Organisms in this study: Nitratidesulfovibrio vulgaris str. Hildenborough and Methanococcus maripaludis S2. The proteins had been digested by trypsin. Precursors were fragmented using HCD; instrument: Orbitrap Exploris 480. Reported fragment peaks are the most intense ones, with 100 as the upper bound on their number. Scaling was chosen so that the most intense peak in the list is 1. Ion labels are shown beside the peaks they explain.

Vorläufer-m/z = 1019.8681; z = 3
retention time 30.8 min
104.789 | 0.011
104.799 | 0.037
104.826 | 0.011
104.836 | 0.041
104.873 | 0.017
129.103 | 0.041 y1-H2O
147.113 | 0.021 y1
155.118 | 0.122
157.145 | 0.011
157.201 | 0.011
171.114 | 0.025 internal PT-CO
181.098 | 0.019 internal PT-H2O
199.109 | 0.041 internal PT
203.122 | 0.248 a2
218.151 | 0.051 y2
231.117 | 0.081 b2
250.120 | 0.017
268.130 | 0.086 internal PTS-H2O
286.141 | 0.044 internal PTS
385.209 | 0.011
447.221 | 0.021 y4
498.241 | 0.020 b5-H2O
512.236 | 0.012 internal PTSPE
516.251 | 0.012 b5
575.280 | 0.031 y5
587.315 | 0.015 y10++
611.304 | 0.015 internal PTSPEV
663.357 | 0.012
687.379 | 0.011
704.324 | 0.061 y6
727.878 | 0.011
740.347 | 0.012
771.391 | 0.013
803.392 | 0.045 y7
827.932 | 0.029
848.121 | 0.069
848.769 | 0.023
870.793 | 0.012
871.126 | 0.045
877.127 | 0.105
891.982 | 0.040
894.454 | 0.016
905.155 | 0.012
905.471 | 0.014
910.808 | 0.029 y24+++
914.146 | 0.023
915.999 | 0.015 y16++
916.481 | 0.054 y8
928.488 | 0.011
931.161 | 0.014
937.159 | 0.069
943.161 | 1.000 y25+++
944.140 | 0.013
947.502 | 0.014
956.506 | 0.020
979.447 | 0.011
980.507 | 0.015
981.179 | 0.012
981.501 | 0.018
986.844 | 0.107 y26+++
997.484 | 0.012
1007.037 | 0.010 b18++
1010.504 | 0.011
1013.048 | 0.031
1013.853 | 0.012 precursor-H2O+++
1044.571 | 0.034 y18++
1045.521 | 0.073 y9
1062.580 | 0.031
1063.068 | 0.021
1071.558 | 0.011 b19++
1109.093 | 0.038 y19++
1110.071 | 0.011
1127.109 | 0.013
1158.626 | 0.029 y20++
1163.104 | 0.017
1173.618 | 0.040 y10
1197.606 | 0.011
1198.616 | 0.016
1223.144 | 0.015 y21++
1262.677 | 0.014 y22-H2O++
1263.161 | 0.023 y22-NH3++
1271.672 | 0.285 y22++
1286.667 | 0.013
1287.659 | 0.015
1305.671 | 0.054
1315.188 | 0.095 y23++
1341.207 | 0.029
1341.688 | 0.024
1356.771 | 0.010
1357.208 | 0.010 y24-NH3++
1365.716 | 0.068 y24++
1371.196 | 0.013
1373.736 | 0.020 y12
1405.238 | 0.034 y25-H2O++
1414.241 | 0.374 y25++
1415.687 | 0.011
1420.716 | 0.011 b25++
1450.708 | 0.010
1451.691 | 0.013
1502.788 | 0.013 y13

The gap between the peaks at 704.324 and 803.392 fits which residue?
Here the gap is 99.068, a match for valine (V) with its residue mass of 99.068.

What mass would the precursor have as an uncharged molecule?
Computed: 3056.582 Da. Method: (m/z − 1.00728) × 3.

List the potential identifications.
VMPTSPEVEKESLKESLKELVEQNDAK
Confidence: almost certain, 99%